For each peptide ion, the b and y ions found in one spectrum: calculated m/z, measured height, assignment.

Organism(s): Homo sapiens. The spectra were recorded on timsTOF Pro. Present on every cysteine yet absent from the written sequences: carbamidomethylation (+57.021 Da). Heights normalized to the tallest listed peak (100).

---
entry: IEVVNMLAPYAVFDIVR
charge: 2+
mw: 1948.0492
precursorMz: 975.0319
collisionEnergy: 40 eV
mz: [243.134, 274.187, 342.202, 387.271, 441.271, 502.298, 649.367, 686.354, 748.435, 799.438, 870.475, 967.528, 982.536, 1079.588, 1150.625, 1263.710]
abundance: [76, 78, 94, 85, 31, 71, 58, 61, 58, 52, 100, 55, 72, 85, 6, 25]
ann: ["b(2)", "y(2)", "b(3)", "y(3)", "b(4)", "y(4)", "y(5)", "b(6)", "y(6)", "b(7)", "b(8)", "b(9)", "y(8)", "y(9)", "y(10)", "y(11)"]

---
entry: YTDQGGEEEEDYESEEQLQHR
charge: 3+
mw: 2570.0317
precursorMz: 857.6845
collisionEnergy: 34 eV
mz: [265.118, 380.145, 440.236, 508.204, 553.320, 565.225, 659.805, 681.379, 717.318, 751.289, 781.840, 846.361, 880.332, 910.882, 939.464, 975.403, 1003.914, 1026.496, 1032.425, 1096.454, 1153.968, 1155.539, 1204.491, 1253.444]
abundance: [48, 60, 46, 11, 51, 30, 27, 19, 38, 20, 52, 58, 8, 50, 47, 41, 54, 10, 100, 38, 60, 25, 31, 32]
ann: ["b(2)", "b(3)", "y(3)", "b(4)", "y(4)", "b(5)", "y(10)²⁺", "y(5)", "y(11)²⁺", "b(7)", "y(12)²⁺", "y(13)²⁺", "b(8)", "y(14)²⁺", "y(7)", "y(15)²⁺", "y(16)²⁺", "y(8)", "y(17)²⁺", "y(18)²⁺", "y(19)²⁺", "y(9)", "y(20)²⁺", "b(11)"]

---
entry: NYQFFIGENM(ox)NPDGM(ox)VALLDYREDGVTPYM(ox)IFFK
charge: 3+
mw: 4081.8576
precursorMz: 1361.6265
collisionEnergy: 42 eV
mz: [406.172, 553.241, 554.334, 700.309, 809.900, 813.393]
abundance: [90, 41, 66, 84, 100, 62]
ann: ["b(3)", "b(4)", "y(4)", "b(5)", "y(13)²⁺", "b(6)"]

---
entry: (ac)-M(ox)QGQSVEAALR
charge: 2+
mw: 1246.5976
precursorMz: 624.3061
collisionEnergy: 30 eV
mz: [288.203, 318.112, 375.133, 559.320, 689.292, 960.409, 1058.559]
abundance: [100, 52, 75, 57, 54, 37, 25]
ann: ["y(2)", "b(2)", "b(3)", "y(5)", "b(6)", "b(9)", "y(10)"]

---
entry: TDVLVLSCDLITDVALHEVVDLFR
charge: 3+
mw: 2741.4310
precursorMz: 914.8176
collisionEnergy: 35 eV
mz: [316.150, 429.234, 435.271, 507.772, 528.303, 641.387, 706.880, 728.419, 757.404, 870.488, 928.002, 1008.017, 1014.537, 1051.533, 1097.077, 1108.075, 1116.561, 1157.609]
abundance: [7, 43, 52, 51, 83, 31, 29, 34, 32, 35, 41, 36, 30, 56, 100, 36, 23, 63]
ann: ["b(3)", "b(4)", "y(3)", "y(8)²⁺", "b(5)", "b(6)", "y(12)²⁺", "b(7)", "y(13)²⁺", "y(15)²⁺", "y(16)²⁺", "y(17)²⁺", "y(8)", "y(18)²⁺", "b(20)²⁺", "y(19)²⁺", "b(10)", "y(20)²⁺"]

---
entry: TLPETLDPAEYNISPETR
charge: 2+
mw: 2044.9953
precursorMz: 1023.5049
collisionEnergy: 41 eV
mz: [405.209, 441.234, 502.262, 542.282, 589.294, 655.366, 702.378, 770.393, 816.421, 938.483, 979.484, 1067.526, 1108.527, 1230.589, 1276.617, 1391.644, 1504.728]
abundance: [34, 57, 84, 32, 65, 100, 64, 54, 29, 36, 54, 16, 27, 26, 37, 11, 34]
ann: ["y(3)", "b(4)", "y(4)", "b(5)", "y(5)", "b(6)", "y(6)", "b(7)", "y(7)", "b(9)", "y(8)", "b(10)", "y(9)", "b(11)", "y(11)", "y(12)", "y(13)"]

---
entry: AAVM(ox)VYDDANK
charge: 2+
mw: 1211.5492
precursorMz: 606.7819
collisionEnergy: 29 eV
mz: [242.150, 261.156, 332.193, 389.185, 447.220, 488.254, 562.247, 651.317, 725.310, 766.344, 824.378, 881.371, 952.408, 971.414, 1070.482]
abundance: [75, 40, 55, 80, 85, 6, 47, 54, 61, 33, 100, 30, 27, 57, 37]
ann: ["b(3)", "y(2)", "y(3)", "b(4)", "y(4)", "b(5)", "y(5)", "b(6)", "y(6)", "b(7)", "y(7)", "b(8)", "b(9)", "y(8)", "y(9)"]